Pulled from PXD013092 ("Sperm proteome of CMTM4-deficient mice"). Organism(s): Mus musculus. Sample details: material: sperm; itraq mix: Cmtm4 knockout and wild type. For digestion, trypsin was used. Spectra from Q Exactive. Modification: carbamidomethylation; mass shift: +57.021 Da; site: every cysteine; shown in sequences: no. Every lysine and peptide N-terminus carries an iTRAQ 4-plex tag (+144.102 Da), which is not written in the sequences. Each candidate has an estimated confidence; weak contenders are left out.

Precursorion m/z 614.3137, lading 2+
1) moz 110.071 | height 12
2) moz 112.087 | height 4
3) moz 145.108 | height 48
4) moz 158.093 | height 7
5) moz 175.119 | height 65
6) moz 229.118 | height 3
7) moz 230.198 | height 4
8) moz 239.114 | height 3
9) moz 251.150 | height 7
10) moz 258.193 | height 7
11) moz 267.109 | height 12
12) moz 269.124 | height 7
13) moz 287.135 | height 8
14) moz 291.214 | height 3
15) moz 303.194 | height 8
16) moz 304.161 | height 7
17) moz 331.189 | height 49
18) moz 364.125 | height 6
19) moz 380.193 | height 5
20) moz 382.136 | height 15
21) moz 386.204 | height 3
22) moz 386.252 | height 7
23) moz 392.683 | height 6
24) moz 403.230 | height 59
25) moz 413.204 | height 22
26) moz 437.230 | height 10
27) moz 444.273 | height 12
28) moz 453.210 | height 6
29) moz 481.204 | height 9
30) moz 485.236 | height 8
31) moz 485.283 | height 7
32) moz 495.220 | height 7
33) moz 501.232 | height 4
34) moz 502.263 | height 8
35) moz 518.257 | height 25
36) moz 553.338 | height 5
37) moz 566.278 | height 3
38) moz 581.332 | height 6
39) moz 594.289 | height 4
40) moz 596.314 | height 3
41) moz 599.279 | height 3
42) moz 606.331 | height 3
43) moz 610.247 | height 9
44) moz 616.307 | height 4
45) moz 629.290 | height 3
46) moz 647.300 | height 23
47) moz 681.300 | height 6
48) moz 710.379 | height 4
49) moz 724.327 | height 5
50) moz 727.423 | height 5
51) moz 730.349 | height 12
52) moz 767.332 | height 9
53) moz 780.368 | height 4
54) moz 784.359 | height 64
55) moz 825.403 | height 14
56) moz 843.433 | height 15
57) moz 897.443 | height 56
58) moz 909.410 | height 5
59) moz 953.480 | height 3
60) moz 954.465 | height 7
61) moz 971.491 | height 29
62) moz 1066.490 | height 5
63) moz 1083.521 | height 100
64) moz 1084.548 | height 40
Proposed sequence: WIHEDVER
Assignment confidence: confident
Elemental formula: C52[13C]3H82N15[15N]O16
Theoretical neutral mass: 1226.6166 Da
Precursor error: -3.0 ppm
Intensity explained: 64%
Bond coverage: 7 of 7
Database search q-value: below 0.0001
Protein match: Calumenin (Calu, O35887)
Protein's organism: Mus musculus
Observed mass: 1226.613 Da
Interpreted peaks: 175.12 = y1, 784.36 = y6, 403.23 = y3, 897.44 = y7, 331.19 = b1, 145.11 = intact tag, 518.26 = y4, 647.30 = y5, 413.20 = b5^2+, 382.14 = int HED, 825.40 = b5, 110.07 = imm(H), 267.11 = int HE, 444.27 = b2, 481.20 = int HEDV, 767.33 = y6-17, 303.19 = a1, 287.14 = y2-17, 304.16 = y2, 251.15 = int IH, 495.22 = int IHED, 158.09 = y1-17, 392.68 = y6^2+, 581.33 = b3, 364.13 = int HED-18, 553.34 = a3, 380.19 = int IHE, 501.23 = y4-17, 710.38 = b4, 112.09 = imm(R-17), 629.29 = y5-18, 239.11 = int HE-28, 229.12 = int VE, 386.20 = y3-17